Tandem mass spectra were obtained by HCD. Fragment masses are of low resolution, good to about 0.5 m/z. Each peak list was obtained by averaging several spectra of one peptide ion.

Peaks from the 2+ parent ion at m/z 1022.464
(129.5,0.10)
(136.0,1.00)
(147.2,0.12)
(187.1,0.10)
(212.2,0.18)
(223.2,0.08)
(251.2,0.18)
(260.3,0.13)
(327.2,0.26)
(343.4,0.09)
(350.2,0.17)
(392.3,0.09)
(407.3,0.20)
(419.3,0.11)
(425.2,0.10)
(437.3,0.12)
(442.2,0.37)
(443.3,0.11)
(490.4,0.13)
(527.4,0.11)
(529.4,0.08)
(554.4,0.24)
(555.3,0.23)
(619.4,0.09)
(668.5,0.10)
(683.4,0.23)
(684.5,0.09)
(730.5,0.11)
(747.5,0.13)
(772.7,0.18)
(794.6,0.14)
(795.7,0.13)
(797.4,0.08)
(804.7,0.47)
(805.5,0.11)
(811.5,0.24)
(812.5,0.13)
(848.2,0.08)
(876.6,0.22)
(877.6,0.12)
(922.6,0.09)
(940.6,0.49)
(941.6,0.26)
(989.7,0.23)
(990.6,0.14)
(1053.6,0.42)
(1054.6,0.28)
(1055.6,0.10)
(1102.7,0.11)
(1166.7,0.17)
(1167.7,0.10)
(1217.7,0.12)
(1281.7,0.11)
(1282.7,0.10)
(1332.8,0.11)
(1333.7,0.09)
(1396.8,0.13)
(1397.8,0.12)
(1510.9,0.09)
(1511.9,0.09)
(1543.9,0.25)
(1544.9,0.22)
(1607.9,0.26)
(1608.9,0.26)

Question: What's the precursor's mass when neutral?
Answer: 2042.913 Da, i.e. (m/z − 1.00728) × 2.

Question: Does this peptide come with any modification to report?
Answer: Yes, list oxidation on M15.

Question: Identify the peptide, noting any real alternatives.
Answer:
- ADYSPNDDLLEQEFM[Oxidation]LK | 99%

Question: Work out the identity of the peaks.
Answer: imm. Y at 136.0, y1 at 147.2, b2 at 187.1, y2 at 260.3, b3 at 350.2, y3 at 407.3, b4-H2O at 419.3, b4 at 437.3, y8^2+ at 527.4, y4 at 554.4, y5 at 683.4, y5 13C at 684.5, y13^2+ at 804.7, y6 at 811.5, y6 13C at 812.5, y14^2+ at 848.2, y7-H2O at 922.6, y7 at 940.6, y7 13C at 941.6, y8 at 1053.6, y8 13C at 1054.6, y9 at 1166.7, y9 13C at 1167.7, y10 at 1281.7, y10 13C at 1282.7, y11 at 1396.8, y11 13C at 1397.8, y12 at 1510.9, y12 13C at 1511.9, y13 at 1607.9, y13 13C at 1608.9

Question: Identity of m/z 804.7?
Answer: The ion y13^2+ accounts for m/z 804.7: the last 13 residues (PNDDLLEQEFMLK), charge 2+.

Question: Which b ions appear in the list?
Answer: b2, b3 and b4.

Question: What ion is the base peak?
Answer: m/z 136.0 corresponds to imm. Y, i.e. the immonium ion of tyrosine.

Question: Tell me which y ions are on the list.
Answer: y1, y2, y3, y4, y5, y6, y7, y8, y9, y10, y11, y12, y13 and y14.